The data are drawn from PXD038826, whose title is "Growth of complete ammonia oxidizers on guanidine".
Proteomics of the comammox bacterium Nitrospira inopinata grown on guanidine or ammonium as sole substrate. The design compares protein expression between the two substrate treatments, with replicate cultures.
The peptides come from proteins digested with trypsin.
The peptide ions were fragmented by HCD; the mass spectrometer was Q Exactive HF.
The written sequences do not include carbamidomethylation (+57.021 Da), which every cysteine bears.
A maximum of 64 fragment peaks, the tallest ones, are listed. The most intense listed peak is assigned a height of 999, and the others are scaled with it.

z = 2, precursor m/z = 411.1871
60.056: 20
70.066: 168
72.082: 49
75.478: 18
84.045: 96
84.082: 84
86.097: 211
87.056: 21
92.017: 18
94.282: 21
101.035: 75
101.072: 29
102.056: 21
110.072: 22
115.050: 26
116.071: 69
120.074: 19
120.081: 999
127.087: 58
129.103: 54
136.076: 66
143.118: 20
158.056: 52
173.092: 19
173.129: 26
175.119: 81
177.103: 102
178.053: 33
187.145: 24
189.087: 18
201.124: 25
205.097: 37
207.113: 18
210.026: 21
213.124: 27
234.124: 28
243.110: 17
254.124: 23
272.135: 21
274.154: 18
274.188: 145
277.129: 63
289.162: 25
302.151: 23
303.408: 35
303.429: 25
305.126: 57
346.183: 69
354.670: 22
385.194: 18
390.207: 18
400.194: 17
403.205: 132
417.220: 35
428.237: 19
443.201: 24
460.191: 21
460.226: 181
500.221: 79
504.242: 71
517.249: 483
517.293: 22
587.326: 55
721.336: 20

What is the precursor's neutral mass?
It is 820.360 Da, since (m/z − 1.00728) × 2 gives that value.

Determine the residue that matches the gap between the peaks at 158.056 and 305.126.
A difference of 147.070 is observed; it matches phenylalanine (F), residue mass 147.068.

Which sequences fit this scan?
[Carbamyl]-GGFGGGGRN - 90%

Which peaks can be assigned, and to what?
imm N (87.06), b(1) (101.04), y(1)-H2O (115.05), imm F (120.08), b(2) (158.06), int(GF-CO) (177.10), int(GF) (205.10), y(2)-NH3 (272.14), a(3) (277.13), y(2) (289.16), b(3) (305.13), y(3) (346.18), y(4)-H2O (385.19), y(4) (403.21), y(5)-NH3 (443.20), y(5) (460.23), y(6)-NH3 (500.22), y(6) (517.25), y(8) (721.34)